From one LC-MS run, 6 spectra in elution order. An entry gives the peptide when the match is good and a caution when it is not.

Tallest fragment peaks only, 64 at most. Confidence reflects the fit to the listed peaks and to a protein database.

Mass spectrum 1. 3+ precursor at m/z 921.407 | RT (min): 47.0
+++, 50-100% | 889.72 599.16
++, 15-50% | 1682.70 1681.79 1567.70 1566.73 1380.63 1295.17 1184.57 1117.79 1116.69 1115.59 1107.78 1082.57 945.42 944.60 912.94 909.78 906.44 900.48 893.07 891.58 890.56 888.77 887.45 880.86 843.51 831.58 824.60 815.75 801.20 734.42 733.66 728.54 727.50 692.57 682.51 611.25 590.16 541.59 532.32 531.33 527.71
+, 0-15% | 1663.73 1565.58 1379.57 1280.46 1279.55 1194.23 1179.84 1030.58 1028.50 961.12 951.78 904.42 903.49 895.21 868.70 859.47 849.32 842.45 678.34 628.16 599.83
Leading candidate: (tmt)-ATEPVC(cam)GHN(deam)GETYSSVC(cam)AAYSDR selected as M+1
Est. probability: 0.90
From protein: Reversion-inducing cysteine-rich protein with Kazal motifs (RECK, O95980)
Precursor neutral mass: 2761.199 Da (M+1 peak)
Ion assignments: 531.33 [b3] | 541.59 [b8++] | 599.16 [b9++] | 611.25 [y5] | 628.16 [b4] | 682.51 [y6] | 727.50 [b5] | 842.45 [y7] | 887.45 [b6] | 909.78 [y16++] | 944.60 [b7] | 1028.50 [y9] | 1115.59 [y10] | 1379.57 [y12] | 1565.58 [y14]

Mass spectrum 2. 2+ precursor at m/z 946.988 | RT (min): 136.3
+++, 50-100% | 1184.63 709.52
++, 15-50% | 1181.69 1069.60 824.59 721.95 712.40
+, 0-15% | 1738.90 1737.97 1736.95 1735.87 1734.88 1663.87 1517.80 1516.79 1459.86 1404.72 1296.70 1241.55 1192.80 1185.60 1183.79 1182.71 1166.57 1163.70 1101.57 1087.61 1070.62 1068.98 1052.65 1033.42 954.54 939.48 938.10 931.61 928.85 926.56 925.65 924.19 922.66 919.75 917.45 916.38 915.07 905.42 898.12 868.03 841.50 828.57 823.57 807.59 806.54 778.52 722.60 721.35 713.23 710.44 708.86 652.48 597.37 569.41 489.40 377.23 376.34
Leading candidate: (tmt)-FGYDEIDN(deam)GYLK(tmt)
Est. probability: 0.98
From protein: Peroxisomal acyl-coenzyme A oxidase 1 (ACOX1, Q15067)
Precursor neutral mass: 1891.961 Da
Ion assignments: 376.34 [y1] | 489.40 [y2] | 569.41 [a3] | 597.37 [b3] | 652.48 [y3] | 709.52 [y4] | 710.44 [y4 iso1] | 712.40 [b4] | 713.23 [b4 iso1] | 721.35 [y10-H2O++] | 806.54 [y5-H2O] | 823.57 [b5-H2O] | 824.59 [y5] | 841.50 [b5] | 938.10 [parent-H2O++] | 939.48 [y6] | 954.54 [b6] | 1052.65 [y7] | 1069.60 [b7] | 1070.62 [b7 iso1] | 1163.70 [y8-H2O] | 1166.57 [b8-H2O] | 1181.69 [y8] | 1182.71 [y8 iso1] | 1184.63 [b8] | 1185.60 [b8 iso1] | 1241.55 [b9] | 1296.70 [y9] | 1404.72 [b10] | 1459.86 [y10] | 1516.79 [y11] | 1517.80 [b11]

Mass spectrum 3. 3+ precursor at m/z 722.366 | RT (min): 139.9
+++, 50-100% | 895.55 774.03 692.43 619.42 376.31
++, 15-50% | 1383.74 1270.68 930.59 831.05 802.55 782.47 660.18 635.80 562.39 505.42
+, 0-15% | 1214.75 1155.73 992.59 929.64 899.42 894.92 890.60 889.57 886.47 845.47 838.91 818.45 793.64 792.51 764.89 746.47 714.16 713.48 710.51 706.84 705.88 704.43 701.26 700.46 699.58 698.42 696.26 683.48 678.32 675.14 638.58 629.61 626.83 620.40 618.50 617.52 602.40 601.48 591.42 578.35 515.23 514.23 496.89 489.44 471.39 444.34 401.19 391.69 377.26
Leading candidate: (tmt)-IQN(deam)SGDFYDLYGGEK(tmt)
Est. probability: 0.85
Lower-ranked matches: (tmt)-IQ(deam)NSGDFYDLYGGEK(tmt) [0.10]
Localization is not certain.
From protein: Tyrosine-protein phosphatase non-receptor type 6 (PTPN6, P29350)
Precursor neutral mass: 2164.076 Da
Ion assignments for the leading candidate: 376.31 [y1] | 377.26 [y1 iso1] | 391.69 [y5++] | 471.39 [b2] | 505.42 [y2] | 562.39 [y3] | 601.48 [y4-H2O] | 619.42 [y4] | 620.40 [y4 iso1] | 626.83 [b9-H2O++] | 635.80 [b9++] | 683.48 [b10-H2O++] | 692.43 [b10++] | 713.48 [b5-NH3] | 764.89 [b11-H2O++] | 774.03 [b11++] | 782.47 [y5] | 802.55 [b12++] | 831.05 [b13++] | 838.91 [y13-H2O++] | 845.47 [b6] | 886.47 [b14-H2O++] | 895.55 [y6] | 992.59 [b7 or y7-H2O] | 1270.68 [b9] | 1383.74 [b10]

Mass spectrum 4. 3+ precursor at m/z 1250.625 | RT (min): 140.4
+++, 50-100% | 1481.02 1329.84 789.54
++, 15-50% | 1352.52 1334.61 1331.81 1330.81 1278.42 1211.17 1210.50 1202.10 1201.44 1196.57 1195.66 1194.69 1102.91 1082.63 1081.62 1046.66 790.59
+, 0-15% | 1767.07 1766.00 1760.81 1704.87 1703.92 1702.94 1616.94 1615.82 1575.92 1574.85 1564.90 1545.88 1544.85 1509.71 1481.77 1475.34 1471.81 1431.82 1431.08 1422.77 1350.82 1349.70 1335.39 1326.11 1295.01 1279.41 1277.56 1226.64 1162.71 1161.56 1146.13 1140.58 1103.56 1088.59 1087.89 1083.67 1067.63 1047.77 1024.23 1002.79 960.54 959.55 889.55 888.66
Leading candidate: (tmt)-FHTSTYDLPGPEGAGPFEASQ(deam)PADSAVPATSGK(tmt) selected as M+1
Est. probability: 0.50
Lower-ranked matches: (tmt)-FHTSTYDLPGPEGAGPFEASQPADSAVPATSGK(tmt) selected as M+2 [0.40]
The 1 Da shift has two readings: isotope or deamidation.
From protein: Microtubule-associated protein 1A (MAP1A, P78559)
Precursor neutral mass: 3748.853 Da (M+1 peak)
Ion assignments for the leading candidate: 789.54 [y6] | 790.59 [y6 iso1] | 888.66 [y7] | 889.55 [y7 iso1] | 959.55 [y8] | 1002.79 [b17++] | 1024.23 [y19++] | 1046.66 [y9] | 1047.77 [y9 iso1] | 1081.62 [b7] | 1082.63 [b7 iso1] | 1102.91 [b19++] | 1146.13 [b20++] | 1194.69 [b8] | 1195.66 [b8 iso1] | 1201.44 [y23++] | 1210.50 [b21++] | 1278.42 [y25++] | 1295.01 [b23++] | 1329.84 [y12] | 1330.81 [y12 iso1] | 1334.61 [y26++] | 1352.52 [b24++] | 1471.81 [b27-H2O++] | 1481.02 [b27++] | 1545.88 [y14] | 1564.90 [b29++] | 1574.85 [b12] | 1575.92 [b12 iso1] | 1616.94 [y15] | 1702.94 [b14]

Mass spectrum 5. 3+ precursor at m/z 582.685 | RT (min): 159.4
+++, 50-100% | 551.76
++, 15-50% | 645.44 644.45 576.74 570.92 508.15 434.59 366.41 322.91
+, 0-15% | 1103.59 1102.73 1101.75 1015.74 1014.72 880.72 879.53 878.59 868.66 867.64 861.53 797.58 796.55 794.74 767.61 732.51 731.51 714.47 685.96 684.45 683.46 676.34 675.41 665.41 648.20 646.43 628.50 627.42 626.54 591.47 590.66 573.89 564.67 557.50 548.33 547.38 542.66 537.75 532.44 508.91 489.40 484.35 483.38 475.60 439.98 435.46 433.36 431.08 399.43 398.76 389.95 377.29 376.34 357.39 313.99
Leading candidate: (tmt)-GPVLSLAFSPNGK(tmt) selected as M+1
Est. probability: 0.99
From protein: TAF5-like RNA polymerase II p300/CBP-associated factor-associated factor 65 kDa subunit 5L (TAF5L, O75529)
Precursor neutral mass: 1745.033 Da (M+1 peak)
Ion assignments: 322.91 [y4++] | 366.41 [y5++] | 376.34 [y1] | 389.95 [b6-H2O++] | 433.36 [y2] | 434.59 [b7++] | 439.98 [y6++] | 483.38 [b3] | 508.15 [b8++] | 547.38 [y3] | 551.76 [b9++] | 576.74 [parent-H2O+++] | 627.42 [y4-NH3] | 644.45 [y4] | 683.46 [b5] | 731.51 [y5] | 796.55 [b6] | 867.64 [b7] | 878.59 [y6] | 1014.72 [b8] | 1101.75 [b9]

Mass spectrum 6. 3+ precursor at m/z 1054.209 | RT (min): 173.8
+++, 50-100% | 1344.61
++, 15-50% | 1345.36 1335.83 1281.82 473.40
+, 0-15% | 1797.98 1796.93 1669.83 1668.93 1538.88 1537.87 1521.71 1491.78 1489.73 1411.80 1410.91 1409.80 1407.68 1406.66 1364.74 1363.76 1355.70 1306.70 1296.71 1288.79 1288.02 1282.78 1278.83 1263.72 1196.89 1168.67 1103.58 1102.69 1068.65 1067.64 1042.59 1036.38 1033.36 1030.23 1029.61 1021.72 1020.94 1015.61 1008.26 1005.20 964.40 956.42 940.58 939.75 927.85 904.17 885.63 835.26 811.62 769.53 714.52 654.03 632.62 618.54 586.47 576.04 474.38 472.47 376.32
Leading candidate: (tmt)-QNPAEGLQTLGAQ(deam)MQGGFGC(cam)GNQLPK(tmt)
Est. probability: 0.65
Lower-ranked matches: (tmt)-QNPAEGLQTLGAQMQGGFGC(cam)GNQLPK(tmt) selected as M+1 [0.20]
The 1 Da shift has two readings: isotope or deamidation.
From protein: Histone-lysine N-methyltransferase 2C (KMT2C, Q8NEZ4)
Precursor neutral mass: 3159.605 Da
Ion assignments for the leading candidate: 376.32 [y1] | 472.47 [b2] | 473.40 [y2] | 474.38 [y2 iso1] | 586.47 [y3] | 654.03 [y10++] | 714.52 [y4] | 769.53 [b5] | 811.62 [y5-NH3] | 885.63 [y6] | 1030.23 [b18++] | 1067.64 [b8] | 1068.65 [b8 iso1] | 1102.69 [y8] | 1103.58 [y8 iso1] | 1168.67 [b9] | 1196.89 [y21++] | 1263.72 [b10-H2O] | 1281.82 [b10] | 1282.78 [b10 iso1] | 1288.02 [b23++ or y23-H2O++] | 1296.71 [y23++] | 1306.70 [y10] | 1335.83 [b24-H2O++] | 1344.61 [b24++] | 1345.36 [y24++] | 1363.76 [y11] | 1364.74 [y11 iso1] | 1409.80 [b12] | 1410.91 [b12 iso1] | 1491.78 [y12] | 1538.88 [b13] | 1797.98 [b15]

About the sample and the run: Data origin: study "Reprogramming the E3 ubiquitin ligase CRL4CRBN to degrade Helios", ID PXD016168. organism=Homo sapiens. The sample: run type: fraction series; strain: Jurkat; material: cells; health: T-cell acute lymphoblastic leukemia cell line; time: 4 hours; tmt channels: vehicle (DMSO) x3, ALV1 1 µM, ALV2 1 µM; fraction: 16. The peptides result from digestion with trypsin. For these measurements the instrument was Orbitrap Fusion Lumos and fragmentation was done by CID. Fragment masses are of low resolution, good to about 0.5 m/z.